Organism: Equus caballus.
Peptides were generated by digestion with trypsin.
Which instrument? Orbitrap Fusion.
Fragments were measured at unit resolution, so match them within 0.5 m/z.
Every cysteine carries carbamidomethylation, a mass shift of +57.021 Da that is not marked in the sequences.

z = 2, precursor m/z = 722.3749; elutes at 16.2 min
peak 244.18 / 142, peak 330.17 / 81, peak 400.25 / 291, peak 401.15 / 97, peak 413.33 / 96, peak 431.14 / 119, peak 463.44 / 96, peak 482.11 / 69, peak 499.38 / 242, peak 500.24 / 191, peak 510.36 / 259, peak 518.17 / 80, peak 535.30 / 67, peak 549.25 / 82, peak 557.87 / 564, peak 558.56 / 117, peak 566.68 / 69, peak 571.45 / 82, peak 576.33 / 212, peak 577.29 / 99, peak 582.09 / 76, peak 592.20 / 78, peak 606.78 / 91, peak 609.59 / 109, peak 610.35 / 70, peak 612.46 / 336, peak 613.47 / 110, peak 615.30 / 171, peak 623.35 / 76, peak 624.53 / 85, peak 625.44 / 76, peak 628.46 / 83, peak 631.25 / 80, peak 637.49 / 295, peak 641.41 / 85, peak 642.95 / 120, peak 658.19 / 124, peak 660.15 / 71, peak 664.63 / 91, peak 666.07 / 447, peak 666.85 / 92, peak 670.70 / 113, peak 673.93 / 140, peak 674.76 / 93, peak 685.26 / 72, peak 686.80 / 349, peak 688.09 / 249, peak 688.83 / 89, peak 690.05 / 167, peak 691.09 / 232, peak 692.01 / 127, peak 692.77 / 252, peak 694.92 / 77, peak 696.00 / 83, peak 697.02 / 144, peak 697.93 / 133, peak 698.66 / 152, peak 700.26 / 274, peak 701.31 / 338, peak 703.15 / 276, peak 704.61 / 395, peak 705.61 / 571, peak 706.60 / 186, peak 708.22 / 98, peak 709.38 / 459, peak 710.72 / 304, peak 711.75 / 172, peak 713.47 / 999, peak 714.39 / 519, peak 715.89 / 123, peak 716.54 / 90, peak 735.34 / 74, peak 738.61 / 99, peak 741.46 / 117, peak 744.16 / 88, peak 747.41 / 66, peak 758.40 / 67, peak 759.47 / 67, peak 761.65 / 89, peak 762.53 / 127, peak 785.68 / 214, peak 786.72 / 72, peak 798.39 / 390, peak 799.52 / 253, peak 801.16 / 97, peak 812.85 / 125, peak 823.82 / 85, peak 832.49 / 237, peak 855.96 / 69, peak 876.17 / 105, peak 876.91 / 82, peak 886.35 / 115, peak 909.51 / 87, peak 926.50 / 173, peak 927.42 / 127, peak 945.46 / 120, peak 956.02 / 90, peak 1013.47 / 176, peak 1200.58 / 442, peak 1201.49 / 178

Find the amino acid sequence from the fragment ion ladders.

Precursor neutral mass is 1442.735 Da (m/z 722.3749, charge state 2+).

y series, C-terminal end first, starting from the mass of water plus a proton (19.018):
y2 244.18: +225.16 = a gap that may be K/Q + P (this step gives no order)
y3 400.25: +156.07 = R
y4 499.38: +99.13 = V
y5 612.46: +113.08 = L/I
y6 741.46: +129.00 = E
y7 798.39: +56.93 = G
y8 926.50: +128.11 = K/Q
y9 1013.47: +86.97 = S
Going from the last y ion to the whole peptide (MH+): 430.27 = a gap, not read here

Beginning at a proton (1.007), read the b ions from the N-terminus:
b 330.17: +329.16 = a gap, not read here
b 431.14: +100.97 = T
b 518.17: +87.03 = S
b 703.15: +184.98 = a gap that may be A + N, or G + K/Q (this step gives no order)
b 832.49: +129.34 = E
b 945.46: +112.97 = L/I
b 1200.58: +255.12 = a gap that may be R + V (this step gives no order)
From the last b ion up to MH+ less water: 225.15 = a gap that may be K/Q + P (this step gives no order)

Putting the steps together: [329.16]TS(K/Q)GELVR[225.16]. This is not a full sequence. L is written for L/I.

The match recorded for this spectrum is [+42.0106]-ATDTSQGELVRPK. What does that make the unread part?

The gap of 329.16 is [+42.0106]-ATD, calculated 329.122.
The gap of 225.16 is PK, calculated 225.148.
The whole peptide comes to 1442.737 Da, against 1442.735 measured.

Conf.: 0.99
Assignments: 713.47 is prec-H2O++ | 557.87 is y10++ | 666.07 is y12++ | 1200.58 is b11 | 798.39 is y7 | 612.46 is y5 | 400.25 is y3 | 703.15 is b7 | 799.52 is y7 iso1 | 499.38 is y4 | 832.49 is b8 | 1201.49 is b11 iso1 | 1013.47 is y9 | 926.50 is y8 | 244.18 is y2 | 945.46 is b9 | 431.14 is b4 | 741.46 is y6 | 613.47 is y5 iso1 | 401.15 is y3 iso1 | 330.17 is b3 | 518.17 is b5 | 685.26 is b7-H2O